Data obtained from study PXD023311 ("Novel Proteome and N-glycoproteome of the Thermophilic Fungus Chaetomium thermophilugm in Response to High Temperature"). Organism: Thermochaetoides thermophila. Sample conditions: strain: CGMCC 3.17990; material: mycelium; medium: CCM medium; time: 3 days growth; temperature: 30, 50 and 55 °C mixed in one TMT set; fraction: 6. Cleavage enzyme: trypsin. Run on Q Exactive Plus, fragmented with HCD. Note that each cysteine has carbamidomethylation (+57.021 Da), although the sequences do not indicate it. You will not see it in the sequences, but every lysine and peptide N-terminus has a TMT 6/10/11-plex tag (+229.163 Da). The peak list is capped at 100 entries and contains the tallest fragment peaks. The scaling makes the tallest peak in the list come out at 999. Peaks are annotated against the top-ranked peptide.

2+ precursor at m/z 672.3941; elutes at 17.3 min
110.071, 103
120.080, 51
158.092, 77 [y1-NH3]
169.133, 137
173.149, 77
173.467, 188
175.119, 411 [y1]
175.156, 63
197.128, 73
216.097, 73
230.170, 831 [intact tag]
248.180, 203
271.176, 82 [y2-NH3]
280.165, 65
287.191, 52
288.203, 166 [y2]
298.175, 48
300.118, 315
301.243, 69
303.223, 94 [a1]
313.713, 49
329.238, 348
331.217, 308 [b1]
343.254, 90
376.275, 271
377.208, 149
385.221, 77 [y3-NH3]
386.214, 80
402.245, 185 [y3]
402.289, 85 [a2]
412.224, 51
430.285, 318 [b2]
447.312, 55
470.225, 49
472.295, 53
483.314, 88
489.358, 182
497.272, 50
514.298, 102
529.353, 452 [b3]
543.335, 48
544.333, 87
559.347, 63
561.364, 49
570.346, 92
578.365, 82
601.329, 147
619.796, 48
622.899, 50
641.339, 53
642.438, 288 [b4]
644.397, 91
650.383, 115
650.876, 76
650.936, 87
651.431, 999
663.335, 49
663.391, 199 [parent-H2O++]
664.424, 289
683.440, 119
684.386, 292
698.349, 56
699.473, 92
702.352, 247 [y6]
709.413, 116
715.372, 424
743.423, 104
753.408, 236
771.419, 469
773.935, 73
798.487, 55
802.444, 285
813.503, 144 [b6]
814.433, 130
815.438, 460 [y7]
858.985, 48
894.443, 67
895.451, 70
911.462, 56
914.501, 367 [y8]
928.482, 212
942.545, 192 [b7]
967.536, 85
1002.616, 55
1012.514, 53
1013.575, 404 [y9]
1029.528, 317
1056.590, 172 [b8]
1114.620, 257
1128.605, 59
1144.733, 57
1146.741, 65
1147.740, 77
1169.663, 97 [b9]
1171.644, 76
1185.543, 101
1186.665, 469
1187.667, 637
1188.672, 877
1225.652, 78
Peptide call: TVVIGNENLR (near certain, 99%)
Precursor error: -2.6 ppm
Matched intensity: 33%
Bond coverage: 8 of 9
Taxon: Chaetomium thermophilum
Observed mass: 1342.774 Da